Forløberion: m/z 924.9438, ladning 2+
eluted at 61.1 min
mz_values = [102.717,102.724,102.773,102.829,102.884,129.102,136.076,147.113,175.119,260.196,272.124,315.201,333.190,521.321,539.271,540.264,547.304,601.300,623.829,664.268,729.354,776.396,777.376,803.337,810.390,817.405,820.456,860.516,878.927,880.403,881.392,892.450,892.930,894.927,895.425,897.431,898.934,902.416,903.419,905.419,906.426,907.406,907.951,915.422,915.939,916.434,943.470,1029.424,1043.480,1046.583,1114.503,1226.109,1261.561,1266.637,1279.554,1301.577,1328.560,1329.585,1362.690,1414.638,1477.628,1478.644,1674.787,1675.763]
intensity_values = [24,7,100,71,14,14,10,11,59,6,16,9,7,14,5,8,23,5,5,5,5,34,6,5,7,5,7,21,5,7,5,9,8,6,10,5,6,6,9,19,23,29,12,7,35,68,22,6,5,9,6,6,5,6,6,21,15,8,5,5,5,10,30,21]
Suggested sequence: [Gln->pyro-Glu]-QADREGYPEVAEAFKR - probable
Formula: C81H121N23O27
Mass error: -3.9 ppm
Matched intensity: 32%
Bonds covered: 6 of 15
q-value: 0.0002
Neutral mass: 1847.873 Da
Stretches of unproven order: Q1-D3, R4-E5, G6-Y7, P8-E9, V10-E12, A13-K15
Peak labels: 136.076 [imm. Y] | 175.119 [y1] | 272.124 [int. AEA] | 521.321 [y4] | 776.396 [y13(2+)] | 803.337 [b7] | 820.456 [y7] | 915.939 [precursor-H2O(2+)] | 916.434 [precursor-NH3(2+)] | 1029.424 [b9] | 1046.583 [y9] | 1266.637 [y11] | 1328.560 [b12] | 1674.787 [b15]

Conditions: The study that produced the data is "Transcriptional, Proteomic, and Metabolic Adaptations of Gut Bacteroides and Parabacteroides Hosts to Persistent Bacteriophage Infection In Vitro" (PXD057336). Digestion enzyme: trypsin. Setup: Orbitrap Exploris 480, HCD.